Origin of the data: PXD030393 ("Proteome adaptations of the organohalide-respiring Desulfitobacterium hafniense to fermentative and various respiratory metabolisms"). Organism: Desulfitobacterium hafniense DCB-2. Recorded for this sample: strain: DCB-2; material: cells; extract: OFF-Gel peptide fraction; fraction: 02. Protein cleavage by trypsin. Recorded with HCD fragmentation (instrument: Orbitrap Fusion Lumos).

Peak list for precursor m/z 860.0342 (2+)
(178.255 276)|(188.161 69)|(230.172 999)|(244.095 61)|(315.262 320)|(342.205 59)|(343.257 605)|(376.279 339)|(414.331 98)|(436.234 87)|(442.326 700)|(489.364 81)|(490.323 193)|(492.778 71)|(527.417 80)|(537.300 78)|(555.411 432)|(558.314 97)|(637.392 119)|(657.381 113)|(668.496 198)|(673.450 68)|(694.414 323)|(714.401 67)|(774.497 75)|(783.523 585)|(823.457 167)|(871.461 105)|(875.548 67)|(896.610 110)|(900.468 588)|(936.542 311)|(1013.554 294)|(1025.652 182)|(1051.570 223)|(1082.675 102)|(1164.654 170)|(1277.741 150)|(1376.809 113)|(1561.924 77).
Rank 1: (tmt)-LVLIDLEGFNK(tmt)
Conf.: 99%
Not ruled out: none found
Modified residues: a TMT 6/10/11-plex tag on the N-terminus and a TMT 6/10/11-plex tag on K11 | Calculated monoisotopic mass: 1718.0384 Da | Matched intensity: 74% | Protein match: FAD linked oxidase domain protein (Dhaf_4383, B8FVI6) | Observed mass: 1718.054 Da | Residues whose order the peaks leave open: none
Annotation: 230.172: intact tag, 315.262: a1, 342.205: internal LID, 343.257: b1, 376.279: y1, 414.331: a2, 442.326: b2, 490.323: y2, 527.417: a3, 555.411: b3, 637.392: y3, 668.496: b4, 694.414: y4, 783.523: b5, 823.457: y5, 896.610: b6, 936.542: y6, 1025.652: b7, 1051.570: y7, 1082.675: b8, 1164.654: y8, 1277.741: y9, 1376.809: y10